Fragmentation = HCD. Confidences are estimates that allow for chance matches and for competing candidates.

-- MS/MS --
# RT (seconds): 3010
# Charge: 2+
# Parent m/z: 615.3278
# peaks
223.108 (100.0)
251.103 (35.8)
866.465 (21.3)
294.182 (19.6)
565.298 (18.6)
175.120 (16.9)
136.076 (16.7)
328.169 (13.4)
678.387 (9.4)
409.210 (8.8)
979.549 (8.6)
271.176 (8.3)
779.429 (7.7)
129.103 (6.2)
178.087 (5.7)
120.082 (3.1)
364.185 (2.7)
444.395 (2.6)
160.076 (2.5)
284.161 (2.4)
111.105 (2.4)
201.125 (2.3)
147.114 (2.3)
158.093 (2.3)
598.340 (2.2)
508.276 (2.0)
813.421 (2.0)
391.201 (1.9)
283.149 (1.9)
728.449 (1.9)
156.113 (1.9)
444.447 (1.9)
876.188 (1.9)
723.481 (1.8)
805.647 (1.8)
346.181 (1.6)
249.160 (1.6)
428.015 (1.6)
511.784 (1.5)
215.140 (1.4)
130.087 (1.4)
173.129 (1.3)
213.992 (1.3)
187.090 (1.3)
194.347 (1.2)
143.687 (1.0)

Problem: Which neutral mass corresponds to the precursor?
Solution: (m/z − 1.00728) × 2 = 1228.641 Da.

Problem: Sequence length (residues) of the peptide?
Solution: 11 residues.

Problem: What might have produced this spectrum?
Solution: {"SYISTIGVDFK": 0.99}

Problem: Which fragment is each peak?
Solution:
120.08	imm F
129.10	y1-H2O
130.09	y1-NH3
136.08	imm Y
147.11	y1
173.13	internal IS-CO
201.13	internal IS
215.14	internal TI
223.11	a2
251.10	b2
283.15	y5++
294.18	y2
346.18	b3-H2O
364.19	b3
391.20	y3-H2O
409.21	y3
508.28	y4
565.30	y5
678.39	y6
779.43	y7
866.47	y8
979.55	y9